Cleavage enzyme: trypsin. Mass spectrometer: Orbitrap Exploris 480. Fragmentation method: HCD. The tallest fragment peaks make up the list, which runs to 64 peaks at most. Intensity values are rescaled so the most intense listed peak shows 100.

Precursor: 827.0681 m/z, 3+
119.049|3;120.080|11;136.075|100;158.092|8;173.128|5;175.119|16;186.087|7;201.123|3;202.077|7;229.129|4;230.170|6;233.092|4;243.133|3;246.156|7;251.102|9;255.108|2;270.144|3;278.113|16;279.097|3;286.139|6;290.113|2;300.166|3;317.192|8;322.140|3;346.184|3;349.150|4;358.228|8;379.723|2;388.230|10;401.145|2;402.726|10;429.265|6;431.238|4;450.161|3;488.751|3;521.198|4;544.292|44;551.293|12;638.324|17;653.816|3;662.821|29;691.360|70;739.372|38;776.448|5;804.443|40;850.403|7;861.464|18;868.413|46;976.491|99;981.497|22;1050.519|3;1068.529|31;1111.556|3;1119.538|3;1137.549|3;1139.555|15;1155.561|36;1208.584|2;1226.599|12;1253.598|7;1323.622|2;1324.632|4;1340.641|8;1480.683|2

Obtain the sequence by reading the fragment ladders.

For precursor m/z 827.0681 and charge 3+: neutral mass 2478.182 Da.

The y series is read from the C-terminus and starts from water plus a proton (19.018):
y1 175.119: +156.101 = R
y2 246.156: +71.037 = A
y3 317.192: +71.036 = A
y4 388.230: +71.038 = A
y5 551.293: +163.063 = Y
y6 638.324: +87.031 = S
y7 739.372: +101.048 = T
y8 868.413: +129.041 = E
y9 981.497: +113.084 = L/I
y10 1068.529: +87.032 = S
y11 1155.561: +87.032 = S
y12 1226.599: +71.038 = A
y13 1340.641: +114.042 = N
Delta mass, final y ion to intact peptide (MH+): 1138.55 = an unassigned stretch

Reading from the N-terminal end, the b series starts at a proton (1.007):
b1 358.228: +357.221 = Q with the terminal +229.16
b2 429.265: +71.037 = A
b3 544.292: +115.027 = D
b4 691.360: +147.068 = F
b5 804.443: +113.083 = L/I
b6 861.464: +57.021 = G
b7 976.491: +115.027 = D
b8 1139.555: +163.064 = Y
b9 1253.598: +114.043 = N
b10 1324.632: +71.034 = A

Result: (tmt)-QADFLGDYNASSLETSYAAAR, 2478.187 Da (calculated). The masses do not tell L from I, so that choice is not read from the ladders.

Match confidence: high
Peak labels: imm. F at 120.080 | imm. Y at 136.075 | y(1)-NH3 at 158.092 | int. SL-CO at 173.128 | y(1) at 175.119 | int. NA at 186.087 | int. SL at 201.123 | y(2)-NH3 at 229.129 | whole tag at 230.170 | int. SY-H2O at 233.092 | int. LE at 243.133 | y(2) at 246.156 | int. SY at 251.102 | int. YN at 278.113 | int. DY at 279.097 | int. LGD at 286.139 | y(3)-NH3 at 300.166 | y(3) at 317.192 | int. SYA at 322.140 | int. YNA at 349.150 | b(1) at 358.228 | y(4) at 388.230 | b(2) at 429.265 | int. GDYN at 450.161 | b(3) at 544.292 | y(5) at 551.293 | y(6) at 638.324 | b(4) at 691.360 | y(7) at 739.372 | a(5) at 776.448 | b(5) at 804.443 | y(8)-H2O at 850.403 | b(6) at 861.464 | y(8) at 868.413 | b(7) at 976.491 | y(9) at 981.497 | y(10)-H2O at 1050.519 | y(10) at 1068.529 | a(8) at 1111.556 | y(11)-H2O at 1137.549 | b(8) at 1139.555 | y(11) at 1155.561 | y(12)-H2O at 1208.584 | y(12) at 1226.599 | b(9) at 1253.598 | y(13)-NH3 at 1323.622 | b(10) at 1324.632 | y(13) at 1340.641 | b(12)-H2O at 1480.683